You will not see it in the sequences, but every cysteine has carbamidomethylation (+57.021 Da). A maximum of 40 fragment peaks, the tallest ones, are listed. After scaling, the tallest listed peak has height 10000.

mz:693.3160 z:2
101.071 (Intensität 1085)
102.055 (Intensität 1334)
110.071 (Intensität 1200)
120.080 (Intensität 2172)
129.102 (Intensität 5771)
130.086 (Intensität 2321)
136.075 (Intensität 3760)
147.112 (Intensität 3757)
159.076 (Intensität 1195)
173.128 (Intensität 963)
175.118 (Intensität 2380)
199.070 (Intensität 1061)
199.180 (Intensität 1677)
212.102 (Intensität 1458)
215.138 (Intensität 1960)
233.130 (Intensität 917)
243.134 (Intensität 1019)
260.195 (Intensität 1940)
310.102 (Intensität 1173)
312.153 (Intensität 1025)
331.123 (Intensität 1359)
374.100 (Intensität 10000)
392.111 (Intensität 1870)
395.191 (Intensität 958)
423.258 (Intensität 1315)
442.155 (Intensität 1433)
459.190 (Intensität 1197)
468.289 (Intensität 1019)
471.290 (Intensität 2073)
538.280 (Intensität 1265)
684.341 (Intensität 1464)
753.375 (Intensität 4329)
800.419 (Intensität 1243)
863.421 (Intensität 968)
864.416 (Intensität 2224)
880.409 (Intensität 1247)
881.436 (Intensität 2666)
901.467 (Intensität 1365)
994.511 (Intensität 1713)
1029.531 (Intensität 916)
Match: EDM[Oxidation]LQSQDYLK, confident
Modifications: oxidation on M3
Precursor error: -0.4 ppm
Share of listed intensity explained: 58%
Bonds covered: 7 of 10
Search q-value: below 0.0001
Interpreted peaks:
101.071 (Intensität 1085) imm. Q
102.055 (Intensität 1334) a1
110.071 (Intensität 1200) unknown
120.080 (Intensität 2172) unknown
129.102 (Intensität 5771) y1-H2O
130.086 (Intensität 2321) y1-NH3
136.075 (Intensität 3760) imm. Y
147.112 (Intensität 3757) y1
159.076 (Intensität 1195) unknown
173.128 (Intensität 963) unknown
175.118 (Intensität 2380) unknown
199.070 (Intensität 1061) unknown
199.180 (Intensität 1677) unknown
212.102 (Intensität 1458) unknown
215.138 (Intensität 1960) unknown
233.130 (Intensität 917) unknown
243.134 (Intensität 1019) unknown
260.195 (Intensität 1940) y2
310.102 (Intensität 1173) unknown
312.153 (Intensität 1025) unknown
331.123 (Intensität 1359) SQD internal
374.100 (Intensität 10000) b3-H2O
392.111 (Intensität 1870) b3
395.191 (Intensität 958) unknown
423.258 (Intensität 1315) y3
442.155 (Intensität 1433) unknown
459.190 (Intensität 1197) unknown
468.289 (Intensität 1019) unknown
471.290 (Intensität 2073) unknown
538.280 (Intensität 1265) y4
684.341 (Intensität 1464) unknown
753.375 (Intensität 4329) y6
800.419 (Intensität 1243) unknown
863.421 (Intensität 968) y7-H2O
864.416 (Intensität 2224) unknown
880.409 (Intensität 1247) unknown
881.436 (Intensität 2666) y7
901.467 (Intensität 1365) unknown
994.511 (Intensität 1713) y8
1029.531 (Intensität 916) unknown

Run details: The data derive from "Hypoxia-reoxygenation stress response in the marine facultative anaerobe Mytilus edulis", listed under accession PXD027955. Taxon: Mytilus edulis. Enzyme used for proteolysis: trypsin. Run on Q Exactive.